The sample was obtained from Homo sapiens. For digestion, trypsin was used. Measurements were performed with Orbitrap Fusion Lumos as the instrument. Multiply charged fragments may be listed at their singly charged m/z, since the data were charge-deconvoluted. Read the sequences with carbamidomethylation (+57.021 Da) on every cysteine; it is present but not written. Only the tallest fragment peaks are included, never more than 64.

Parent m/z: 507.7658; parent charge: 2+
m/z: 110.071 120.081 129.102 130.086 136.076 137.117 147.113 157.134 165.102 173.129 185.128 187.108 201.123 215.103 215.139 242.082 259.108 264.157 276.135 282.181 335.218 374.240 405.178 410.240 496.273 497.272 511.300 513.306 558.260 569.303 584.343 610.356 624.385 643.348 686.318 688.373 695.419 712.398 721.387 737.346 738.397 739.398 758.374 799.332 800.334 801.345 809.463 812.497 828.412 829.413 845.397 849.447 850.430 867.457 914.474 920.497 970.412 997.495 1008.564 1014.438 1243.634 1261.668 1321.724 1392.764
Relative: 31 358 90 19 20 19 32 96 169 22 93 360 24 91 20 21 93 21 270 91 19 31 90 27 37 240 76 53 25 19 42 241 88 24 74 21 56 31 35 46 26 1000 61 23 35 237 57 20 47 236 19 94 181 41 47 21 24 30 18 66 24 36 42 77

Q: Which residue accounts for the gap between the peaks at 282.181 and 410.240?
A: The interval measures 128.059 and matches glutamine (Q), residue mass 128.059.

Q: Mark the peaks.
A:
- 739.398: y6
- 120.081: immonium F
- 276.135: b2
- 610.356: y5
- 497.272: y4
- 850.430: y7-NH3
- 849.447: y7-H2O
- 185.128: y1
- 259.108: b2-NH3
- 282.181: y2
- 405.178: b3
- 867.457: y7
- 721.387: y6-H2O
- 410.240: y3
- 201.123: internal LS
- 173.129: internal LS-CO

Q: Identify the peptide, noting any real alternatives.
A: {"FQELSQPR[+10.0083]": "99%"}

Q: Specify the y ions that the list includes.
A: y1, y2, y3, y4, y5, y6 and y7.

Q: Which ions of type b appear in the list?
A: b2 and b3.